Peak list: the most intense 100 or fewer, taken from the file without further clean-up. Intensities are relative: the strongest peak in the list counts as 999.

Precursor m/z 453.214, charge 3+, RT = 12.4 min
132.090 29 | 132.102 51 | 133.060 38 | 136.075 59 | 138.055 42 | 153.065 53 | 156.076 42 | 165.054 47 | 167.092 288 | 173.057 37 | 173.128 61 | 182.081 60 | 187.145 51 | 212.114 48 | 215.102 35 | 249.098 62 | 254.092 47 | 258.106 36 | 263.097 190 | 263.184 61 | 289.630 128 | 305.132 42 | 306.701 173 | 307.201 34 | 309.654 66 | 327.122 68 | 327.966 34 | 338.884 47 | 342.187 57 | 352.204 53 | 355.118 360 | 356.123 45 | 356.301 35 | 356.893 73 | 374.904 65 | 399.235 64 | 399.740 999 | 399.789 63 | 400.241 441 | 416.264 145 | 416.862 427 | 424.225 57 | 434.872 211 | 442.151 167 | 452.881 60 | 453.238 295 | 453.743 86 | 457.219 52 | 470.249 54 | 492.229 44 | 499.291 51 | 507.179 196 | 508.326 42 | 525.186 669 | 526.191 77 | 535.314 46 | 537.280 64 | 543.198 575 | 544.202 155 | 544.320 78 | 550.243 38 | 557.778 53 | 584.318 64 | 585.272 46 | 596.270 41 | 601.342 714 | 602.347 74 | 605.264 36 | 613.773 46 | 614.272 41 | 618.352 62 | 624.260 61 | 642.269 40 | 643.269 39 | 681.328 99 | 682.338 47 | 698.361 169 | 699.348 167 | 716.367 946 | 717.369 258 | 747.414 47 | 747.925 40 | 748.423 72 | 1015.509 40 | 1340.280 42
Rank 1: (cam)-HC(cam)STVDGQRQL
Estimated probability: 70%
Other candidates: H(cam)C(cam)STVDGQRQL (20%)
Too few site-determining ions to place the modification firmly.
From protein: ADAMTS-like protein 2 (Adamtsl2, Q7TSK7)
Protein's organism: Mus musculus
Precursor neutral mass: 1356.620 Da
Peak annotations, assuming the first: 716.367 -> y(6) | 601.342 -> y(5) | 525.186 -> b(4)-18 | 543.198 -> b(4) | 355.118 -> b(2) | 167.092 -> a(1) | 717.369 -> y(6) iso1 | 263.097 -> b(4)-18^2 | 698.361 -> y(6)-18 | 442.151 -> b(3) | 699.348 -> y(6)-17 | 544.202 -> b(4) iso1 | 416.264 -> y(3) | 544.320 -> y(4) | 526.191 -> b(4)-18 iso1 | 602.347 -> y(5) iso1 | 327.122 -> a(2) | 584.318 -> y(5)-17 | 399.235 -> y(3)-17 | 624.260 -> b(5)-18 | 342.187 -> int GQR | 470.249 -> int GQRQ | 457.219 -> int DGQR | 132.102 -> y(1) | 613.773 -> b(10)^2 | 356.123 -> b(2) iso1 | 614.272 -> a(5) | 642.269 -> b(5) | 173.057 -> int DG | 605.264 -> b(10)-17^2 | 215.102 -> int VD

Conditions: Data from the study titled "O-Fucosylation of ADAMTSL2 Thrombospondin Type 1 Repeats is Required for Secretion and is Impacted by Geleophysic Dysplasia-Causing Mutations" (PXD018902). The sample originates from Mus musculus. Experimental condition: strain: HEK293T (expression host); material: purified recombinant ADAMTSL2-Myc-6xHis protein. The protein sample was treated with chymotrypsin for digestion. Fragment spectra were generated by HCD and measured on Q Exactive.